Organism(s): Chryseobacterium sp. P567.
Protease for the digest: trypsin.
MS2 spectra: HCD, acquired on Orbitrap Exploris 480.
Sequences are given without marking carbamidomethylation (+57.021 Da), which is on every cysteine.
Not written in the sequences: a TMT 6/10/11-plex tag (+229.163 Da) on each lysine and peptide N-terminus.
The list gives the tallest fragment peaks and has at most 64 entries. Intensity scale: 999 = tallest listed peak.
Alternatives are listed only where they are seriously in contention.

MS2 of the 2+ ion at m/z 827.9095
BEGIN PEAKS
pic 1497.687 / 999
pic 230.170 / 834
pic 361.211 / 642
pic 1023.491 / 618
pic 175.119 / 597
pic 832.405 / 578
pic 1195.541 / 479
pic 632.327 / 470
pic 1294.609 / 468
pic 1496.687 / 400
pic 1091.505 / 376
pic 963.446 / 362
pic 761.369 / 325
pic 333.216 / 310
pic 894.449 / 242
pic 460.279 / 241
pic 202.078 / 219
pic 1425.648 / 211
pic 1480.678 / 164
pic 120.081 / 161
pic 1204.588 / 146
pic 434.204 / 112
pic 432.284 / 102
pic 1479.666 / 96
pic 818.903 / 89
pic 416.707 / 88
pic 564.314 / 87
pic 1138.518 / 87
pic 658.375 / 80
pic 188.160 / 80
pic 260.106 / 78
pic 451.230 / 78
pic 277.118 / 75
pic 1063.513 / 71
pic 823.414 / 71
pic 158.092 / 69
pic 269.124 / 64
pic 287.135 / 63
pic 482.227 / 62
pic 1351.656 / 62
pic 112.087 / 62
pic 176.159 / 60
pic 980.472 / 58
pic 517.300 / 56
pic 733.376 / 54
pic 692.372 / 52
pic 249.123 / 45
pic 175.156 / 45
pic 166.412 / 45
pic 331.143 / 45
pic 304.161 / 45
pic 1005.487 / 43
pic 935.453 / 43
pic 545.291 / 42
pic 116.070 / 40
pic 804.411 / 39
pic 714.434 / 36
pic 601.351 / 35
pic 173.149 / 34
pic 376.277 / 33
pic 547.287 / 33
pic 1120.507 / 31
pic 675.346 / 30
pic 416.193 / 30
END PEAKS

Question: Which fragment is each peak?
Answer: 175.119 y1, 304.161 y2, 451.230 y3, 564.314 y4, 692.372 y5, 823.414 y6, 894.449 y7, 1023.491 y8, 1138.518 y9, 1195.541 y10, 1294.609 y11, 361.211 b1, 460.279 b2, 517.300 b3, 632.327 b4, 761.369 b5, 832.405 b6, 963.446 b7, 1091.505 b8, 1204.588 b9, 1351.656 b10, 158.092 y1-NH3, 287.135 y2-NH3, 434.204 y3-NH3, 547.287 y4-NH3, 675.346 y5-NH3, 1005.487 y8-H2O, 1120.507 y9-H2O, 333.216 a1, 432.284 a2, 733.376 a5, 804.411 a6, 935.453 a7, 1063.513 a8, 818.903 precursor-H2O^2+, 249.123 internal-FE-CO, 260.106 internal-MQ, 277.118 internal-FE, 331.143 internal-AMQ, 112.087 Imm-R-NH3, 120.081 Imm-F, 230.170 tag ion

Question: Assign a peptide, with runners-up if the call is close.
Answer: MVGDEAMQLFER
Confidence: firm

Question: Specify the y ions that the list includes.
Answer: y1, y2, y3, y4, y5, y6, y7, y8, y9, y10 and y11.

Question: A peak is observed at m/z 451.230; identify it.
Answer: m/z 451.230 = y3; the last 3 residues (FER), charge 1+.